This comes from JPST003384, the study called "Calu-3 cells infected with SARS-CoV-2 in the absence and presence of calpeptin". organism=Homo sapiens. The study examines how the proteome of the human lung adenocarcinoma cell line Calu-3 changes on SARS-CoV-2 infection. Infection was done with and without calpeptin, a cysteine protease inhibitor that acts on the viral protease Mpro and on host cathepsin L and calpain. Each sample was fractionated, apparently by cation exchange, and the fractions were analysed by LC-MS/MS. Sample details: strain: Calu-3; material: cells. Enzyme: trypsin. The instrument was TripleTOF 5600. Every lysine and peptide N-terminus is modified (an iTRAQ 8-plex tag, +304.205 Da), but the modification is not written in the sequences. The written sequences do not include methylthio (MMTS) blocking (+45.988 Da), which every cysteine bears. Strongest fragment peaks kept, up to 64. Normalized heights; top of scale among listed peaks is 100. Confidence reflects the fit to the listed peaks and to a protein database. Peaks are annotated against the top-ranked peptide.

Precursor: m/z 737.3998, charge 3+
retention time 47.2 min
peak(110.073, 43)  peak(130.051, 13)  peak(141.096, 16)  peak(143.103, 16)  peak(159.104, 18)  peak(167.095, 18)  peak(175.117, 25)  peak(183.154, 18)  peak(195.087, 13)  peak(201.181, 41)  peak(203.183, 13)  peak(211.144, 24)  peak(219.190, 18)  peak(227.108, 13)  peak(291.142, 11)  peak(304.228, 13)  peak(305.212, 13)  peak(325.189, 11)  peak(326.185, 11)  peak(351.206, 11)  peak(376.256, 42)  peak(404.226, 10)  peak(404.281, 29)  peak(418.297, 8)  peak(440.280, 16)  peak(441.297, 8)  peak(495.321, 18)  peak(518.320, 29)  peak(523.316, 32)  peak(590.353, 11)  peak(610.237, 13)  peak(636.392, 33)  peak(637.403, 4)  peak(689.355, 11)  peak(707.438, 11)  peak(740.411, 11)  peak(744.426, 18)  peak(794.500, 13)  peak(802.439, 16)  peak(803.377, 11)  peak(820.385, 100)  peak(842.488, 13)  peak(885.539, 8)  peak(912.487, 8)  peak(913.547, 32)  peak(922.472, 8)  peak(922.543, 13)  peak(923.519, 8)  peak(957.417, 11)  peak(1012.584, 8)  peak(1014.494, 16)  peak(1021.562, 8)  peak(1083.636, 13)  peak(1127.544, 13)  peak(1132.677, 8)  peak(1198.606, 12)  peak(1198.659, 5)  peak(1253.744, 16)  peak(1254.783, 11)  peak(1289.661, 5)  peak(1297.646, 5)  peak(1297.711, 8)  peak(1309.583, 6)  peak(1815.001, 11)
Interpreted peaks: 175.117 = y1 | 404.226 = y4 | 610.237 = y6 | 820.385 = y8 | 1127.544 = y11 | 1198.606 = y12 | 1297.646 = y13 | 404.281 = b1 | 518.320 = b2 | 842.488 = b6 | 913.547 = b7 | 1083.636 = b9 | 1253.744 = b11 | 744.426 = b13++ | 885.539 = a7 | 110.073 = Imm-H | 305.212 = intact tag
Top hit: VNPLGGAVALGHPLGCTGAR
Posterior probability: 99%
Also possible: none
Mods: only the fixed ones
Precursor error: +0.4 ppm
Matched intensity: 37%
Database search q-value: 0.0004
Protein match: 3-ketoacyl-CoA thiolase, peroxisomal (ACAA1, P09110)
Residues: 366-385
Measured neutral mass: 2209.178 Da
Stretches of unproven order: P3-G6, L10-G11, G15-C16, T17-A19